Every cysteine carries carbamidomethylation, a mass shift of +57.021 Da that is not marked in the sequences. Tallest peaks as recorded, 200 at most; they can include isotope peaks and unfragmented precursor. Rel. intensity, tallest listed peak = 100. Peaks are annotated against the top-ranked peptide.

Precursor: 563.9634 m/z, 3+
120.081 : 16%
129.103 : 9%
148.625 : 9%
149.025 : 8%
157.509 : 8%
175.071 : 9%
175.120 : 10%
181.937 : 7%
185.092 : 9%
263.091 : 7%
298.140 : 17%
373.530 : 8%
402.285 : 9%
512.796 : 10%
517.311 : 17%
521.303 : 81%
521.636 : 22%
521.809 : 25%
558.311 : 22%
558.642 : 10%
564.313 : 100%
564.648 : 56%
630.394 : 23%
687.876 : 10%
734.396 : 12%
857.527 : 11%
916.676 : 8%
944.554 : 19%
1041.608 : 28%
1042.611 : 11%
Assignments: 521.30 y9++; 1041.61 y9; 521.81 y9++ isotope; 630.39 y5; 944.55 y8; 517.31 y4; 298.14 b3-H2O; 120.08 imm F; 857.53 y7; 1042.61 y9 isotope; 687.88 y12++; 175.12 y1; 512.80 y9-NH3++; 175.07 a2; 185.09 int PS; 402.29 y3
Best candidate: DSIFGEPSNLIDVKR, probability 0.99
Modifications: none | Formula: C74H120N20O25 | Theoretical neutral mass: 1688.8733 Da | Intensity explained: 51% | Backbone bonds with an ion: 8 of 14 | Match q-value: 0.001 | Protein: AT-rich interactive domain-containing protein 4A isoform X2 (LOC113504862, A0A7E5WQX1) | Taxon: Trichoplusia ni | Peptide ends: one end was not made by the enzyme | Residues whose order the peaks leave open: D1-I3, F4-E6, N9-L10, V13-K14

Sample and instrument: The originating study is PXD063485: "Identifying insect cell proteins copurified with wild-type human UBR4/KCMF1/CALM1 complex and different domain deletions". Sample from Trichoplusia ni. The sample: strain: High Five cells; material: purified recombinant human UBR4/KCMF1/CALM1 complex with copurified insect proteins; extract: HisTrap affinity and size-exclusion purification. The proteins had been digested by Asp-N. The instrument was Orbitrap Exploris 480, and the fragmentation method was HCD.